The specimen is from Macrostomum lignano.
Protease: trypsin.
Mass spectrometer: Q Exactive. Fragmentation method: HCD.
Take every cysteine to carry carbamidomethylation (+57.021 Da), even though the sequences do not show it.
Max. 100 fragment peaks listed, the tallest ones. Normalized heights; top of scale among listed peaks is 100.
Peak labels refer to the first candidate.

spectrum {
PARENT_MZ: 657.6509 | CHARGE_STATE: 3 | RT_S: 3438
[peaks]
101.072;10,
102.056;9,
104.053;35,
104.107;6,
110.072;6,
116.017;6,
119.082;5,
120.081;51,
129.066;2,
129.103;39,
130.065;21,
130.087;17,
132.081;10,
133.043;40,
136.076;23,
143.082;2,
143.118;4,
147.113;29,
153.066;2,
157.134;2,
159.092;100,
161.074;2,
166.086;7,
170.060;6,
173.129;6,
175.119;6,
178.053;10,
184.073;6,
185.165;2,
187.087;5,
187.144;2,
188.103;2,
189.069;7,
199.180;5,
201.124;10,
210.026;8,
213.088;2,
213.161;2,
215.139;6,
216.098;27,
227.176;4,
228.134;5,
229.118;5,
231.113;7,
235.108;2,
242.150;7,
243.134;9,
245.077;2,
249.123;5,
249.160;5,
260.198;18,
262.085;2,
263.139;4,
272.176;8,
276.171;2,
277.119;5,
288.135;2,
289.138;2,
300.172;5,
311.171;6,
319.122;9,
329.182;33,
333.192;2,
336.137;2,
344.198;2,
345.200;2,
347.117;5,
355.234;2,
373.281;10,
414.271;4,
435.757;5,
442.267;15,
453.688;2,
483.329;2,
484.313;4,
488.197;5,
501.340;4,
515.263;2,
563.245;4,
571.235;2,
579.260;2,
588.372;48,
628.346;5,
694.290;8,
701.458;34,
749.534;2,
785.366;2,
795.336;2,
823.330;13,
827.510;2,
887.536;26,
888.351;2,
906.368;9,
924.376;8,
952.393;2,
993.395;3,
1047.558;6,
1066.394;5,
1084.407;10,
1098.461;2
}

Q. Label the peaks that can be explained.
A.
ion	m/z
W immonium	159.09
F immonium	120.08
y5	588.37
C(cam) immonium	133.04
y1-18	129.10
M immonium	104.05
y6	701.46
int LSQ	329.18
y1	147.11
int SQ	216.10
y7	887.54
y2	260.20
y1-17	130.09
int LSQL	442.27
b7	823.33
Q immonium	101.07
b9	1084.41
y3	373.28
int LS	201.12
E immonium	102.06
int CW-28	319.12
b8-18	906.37
b8	924.38
int WL-28	272.18
b6	694.29
b2	189.07
int QL	242.15
int LSQ-18	311.17
y8	1047.56
int LS-28	173.13
int WL	300.17
int CW	347.12
y7-17(2+)	435.76
int LI-28	199.18
int KDDE	488.20
b9-18	1066.39
y4	501.34
int LI	227.18
y4-17	484.31
int WLSQ	515.26
int TC	262.09
a2	161.07
int FK	276.17
b8-18(2+)	453.69
int QLI	355.23
b5	579.26
b3	336.14
int DE	245.08
y4-18	483.33
int SQ-28	188.10
int GFK	333.19
a7	795.34
y3(2+)	187.14

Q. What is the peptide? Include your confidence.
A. MGFKDDETCWLSQLIK
Probability: 99%

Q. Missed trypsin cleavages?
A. 1 in total, after K4.

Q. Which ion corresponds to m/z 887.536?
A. The ion y7 accounts for m/z 887.536: the last 7 residues (WLSQLIK), charge 1+.

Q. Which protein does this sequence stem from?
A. ZZ-type domain-containing protein (BOX15_Mlig024250g1, A0A267FG52), residues 482 to 497.

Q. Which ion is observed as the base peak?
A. The peak at m/z 159.092 is assigned to W immonium, which represents the immonium ion of tryptophan.